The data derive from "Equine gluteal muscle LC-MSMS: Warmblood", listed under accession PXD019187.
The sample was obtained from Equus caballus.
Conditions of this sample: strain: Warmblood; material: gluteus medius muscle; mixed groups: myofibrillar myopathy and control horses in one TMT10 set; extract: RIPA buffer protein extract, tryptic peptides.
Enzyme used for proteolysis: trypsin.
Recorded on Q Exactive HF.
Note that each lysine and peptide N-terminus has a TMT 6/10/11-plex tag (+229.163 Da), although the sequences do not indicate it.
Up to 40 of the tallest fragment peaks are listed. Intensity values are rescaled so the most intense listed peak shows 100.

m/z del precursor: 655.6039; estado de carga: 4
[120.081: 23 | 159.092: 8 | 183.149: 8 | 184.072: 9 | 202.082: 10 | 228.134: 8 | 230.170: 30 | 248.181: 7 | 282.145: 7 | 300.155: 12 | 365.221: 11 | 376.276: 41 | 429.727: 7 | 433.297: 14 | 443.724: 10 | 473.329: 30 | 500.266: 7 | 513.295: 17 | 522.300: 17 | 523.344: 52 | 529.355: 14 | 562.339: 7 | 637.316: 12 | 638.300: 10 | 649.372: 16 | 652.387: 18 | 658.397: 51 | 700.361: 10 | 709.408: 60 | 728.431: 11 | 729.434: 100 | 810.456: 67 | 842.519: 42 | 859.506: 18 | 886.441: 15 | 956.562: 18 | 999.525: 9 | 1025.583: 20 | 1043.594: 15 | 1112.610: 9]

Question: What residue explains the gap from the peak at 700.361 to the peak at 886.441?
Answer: The gap is 186.080, which matches tryptophan (W), residue mass 186.079.

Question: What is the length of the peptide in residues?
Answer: It has 19 residues.

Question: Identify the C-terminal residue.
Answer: That is lysine (K).

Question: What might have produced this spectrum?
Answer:
* HEFGWILPTVM[Oxidation]GFPLSEGK, 0.99

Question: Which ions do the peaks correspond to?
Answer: 120.08 [imm(F)]; 159.09 [imm(W)]; 230.17 [cleaved tag]; 376.28 [y1]; 433.30 [y2]; 443.72 [b5++]; 500.27 [b6++]; 562.34 [y3]; 649.37 [y4]; 700.36 [b4]; 859.51 [y6]; 886.44 [b5]; 999.53 [b6]; 1112.61 [b7]
Probable second peptide in the scan: LSVEALNSLTGEFK (3+, m/z 656.04): 523.34 [y2]; 529.36 [b3]; 652.39 [y3]; 658.40 [b4]; 709.41 [y4]; 729.43 [b5]; 810.46 [y5]; 842.52 [b6]; 956.56 [b7]; 1043.59 [b8]